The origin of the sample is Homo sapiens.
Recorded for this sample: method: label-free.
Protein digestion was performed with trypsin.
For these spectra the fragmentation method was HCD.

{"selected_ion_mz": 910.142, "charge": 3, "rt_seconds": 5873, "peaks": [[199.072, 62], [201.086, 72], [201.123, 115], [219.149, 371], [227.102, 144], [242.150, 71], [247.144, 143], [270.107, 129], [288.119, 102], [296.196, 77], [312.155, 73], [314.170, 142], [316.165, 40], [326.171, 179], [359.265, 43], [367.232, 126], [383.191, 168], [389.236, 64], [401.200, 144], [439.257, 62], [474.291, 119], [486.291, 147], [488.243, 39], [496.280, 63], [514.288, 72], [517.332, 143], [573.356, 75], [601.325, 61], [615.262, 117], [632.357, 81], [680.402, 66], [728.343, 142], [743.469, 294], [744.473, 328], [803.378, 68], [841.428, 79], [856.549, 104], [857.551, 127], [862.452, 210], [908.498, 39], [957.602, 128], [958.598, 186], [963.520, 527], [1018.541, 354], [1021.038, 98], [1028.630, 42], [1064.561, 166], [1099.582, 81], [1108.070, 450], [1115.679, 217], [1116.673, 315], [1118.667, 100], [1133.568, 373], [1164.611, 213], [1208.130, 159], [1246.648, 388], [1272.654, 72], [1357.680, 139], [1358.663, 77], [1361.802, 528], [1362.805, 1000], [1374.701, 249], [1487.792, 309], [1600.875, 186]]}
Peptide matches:
- LAESLSSDPEVLLQIDGVTEDKLEK [99%]
Mods: none; Elemental formula: C118H198N28O45; Share of listed intensity explained: 54%; Bonds covered: 17 of 24; Protein: RecQ-like DNA helicase BLM (BLM, P54132); Residues: 1249-1273; Species: Homo sapiens; Residues the ladder does not order: L1-A2, P9-V11, G17-V18, T19-E20, L23-K25
Labelled peaks: 389.236 is y3, 517.332 is y4, 632.357 is y5, 862.452 is y7, 1018.541 is y9, 1133.568 is y10, 1246.648 is y11, 1374.701 is y12, 1487.792 is y13, 1600.875 is y14, 963.520 is y17^2, 1021.038 is y18^2, 1064.561 is y19^2, 1108.070 is y20^2, 1164.611 is y21^2, 1208.130 is y22^2, 1272.654 is y23^2, 314.170 is b3, 401.200 is b4, 514.288 is b5, 601.325 is b6, 803.378 is b8, 1357.680 is y12-NH3, 383.191 is b4-H2O, 496.280 is b5-H2O, 486.291 is a5, 201.086 is int(AE), 201.123 is int(SL), 227.102 is int(PE), 242.150 is int(LQ), 270.107 is int(AES-H2O), 288.119 is int(AES), 326.171 is int(PEV), 439.257 is int(PEVL), 680.402 is int(PEVLLQ)